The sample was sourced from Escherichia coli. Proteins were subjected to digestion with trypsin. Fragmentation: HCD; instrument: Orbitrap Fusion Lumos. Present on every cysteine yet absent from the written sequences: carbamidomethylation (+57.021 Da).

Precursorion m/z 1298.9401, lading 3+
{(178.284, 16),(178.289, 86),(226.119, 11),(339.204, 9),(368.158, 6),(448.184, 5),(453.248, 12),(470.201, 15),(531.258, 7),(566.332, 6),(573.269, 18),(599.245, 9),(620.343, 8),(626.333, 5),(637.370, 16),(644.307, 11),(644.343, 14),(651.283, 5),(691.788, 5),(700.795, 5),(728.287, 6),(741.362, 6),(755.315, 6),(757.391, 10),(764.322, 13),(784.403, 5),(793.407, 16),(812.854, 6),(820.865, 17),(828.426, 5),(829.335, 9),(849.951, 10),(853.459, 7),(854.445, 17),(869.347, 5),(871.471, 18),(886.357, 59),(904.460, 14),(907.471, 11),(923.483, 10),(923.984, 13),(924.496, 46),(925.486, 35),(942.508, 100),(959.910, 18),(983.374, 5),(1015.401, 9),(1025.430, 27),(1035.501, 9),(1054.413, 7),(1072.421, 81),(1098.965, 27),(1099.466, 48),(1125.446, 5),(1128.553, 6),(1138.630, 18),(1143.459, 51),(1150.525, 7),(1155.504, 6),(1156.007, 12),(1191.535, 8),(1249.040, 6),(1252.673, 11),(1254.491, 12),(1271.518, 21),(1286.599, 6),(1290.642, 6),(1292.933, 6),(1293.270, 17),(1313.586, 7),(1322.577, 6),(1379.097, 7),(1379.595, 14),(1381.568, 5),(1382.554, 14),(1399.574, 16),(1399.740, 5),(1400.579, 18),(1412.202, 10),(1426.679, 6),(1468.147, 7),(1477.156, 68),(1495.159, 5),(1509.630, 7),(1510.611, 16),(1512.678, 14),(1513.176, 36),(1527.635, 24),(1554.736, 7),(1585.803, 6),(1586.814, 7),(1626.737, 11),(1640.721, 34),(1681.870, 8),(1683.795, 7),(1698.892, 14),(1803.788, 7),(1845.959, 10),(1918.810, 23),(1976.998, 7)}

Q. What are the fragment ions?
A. {"y4": 470.201, "y5 +E": 599.245, "y6 +E": 728.287, "y7 +T": 829.335, "y8 +G": 886.357, "y9 +E": 1015.401, "y10 +G": 1072.421, "y11 +A": 1143.459, "y12 +Q": 1271.518, "y13 +Q": 1399.574, "y14 +Q": 1527.635, "y14²⁺": 764.322, "y15 +L": 1640.721, "y15²⁺": 820.865, "y16 +Y": 1803.788, "y17 +N[+0.9840]": 1918.810, "y17²⁺": 959.910, "y18²⁺ +M": 1025.430, "y19²⁺ +F": 1098.965, "y20²⁺ +L": 1155.504, "y24²⁺": 1379.097, "y26²⁺ +PV": 1477.156, "y27²⁺ +A": 1512.678, "b5": 531.258, "b6 +L": 644.343, "b8 +NL": 871.471, "b9 +A": 942.508, "b11 +PV": 1138.630, "b12 +N": 1252.673, "b13 +F": 1399.740, "b15 +DA": 1585.803, "b16 +L": 1698.892, "b17 +F": 1845.959, "b18 +M": 1976.998, "y10-H2O": 1054.413, "y11-H2O": 1125.446, "y12-NH3": 1254.491, "y13-H2O": 1381.568, "y13-NH3": 1382.554, "y14-H2O": 1509.630, "y14-NH3": 1510.611, "y14-H2O²⁺": 755.315, "y26-H2O²⁺": 1468.147, "b6-H2O": 626.333, "b7-NH3": 741.362, "b8-H2O": 853.459, "b8-NH3": 854.445, "b9-H2O": 924.496, "b9-NH3": 925.486, "b16-NH3": 1681.870, "parent-H2O³⁺": 1292.933, "parent-NH3³⁺": 1293.270, "PQ internal": 226.119, "PQL internal": 339.204, "NFDA internal": 448.184, "PQLN internal": 453.248, "PQLNL internal": 566.332, "PVNFD internal": 573.269, "PQLNLA internal": 637.370, "PVNFDA internal": 644.307, "y19²⁺+i": 1099.466, "y20²⁺+i": 1156.007, "y24²⁺+i": 1379.595, "y13+i": 1400.579, "y27²⁺+i": 1513.176, "b15+i": 1586.814}

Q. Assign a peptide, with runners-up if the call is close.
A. GTFPQLNLAPVNFDALFMN[+0.9840]YLQQQAGEGTEEHQDA
Assignment confidence: almost certain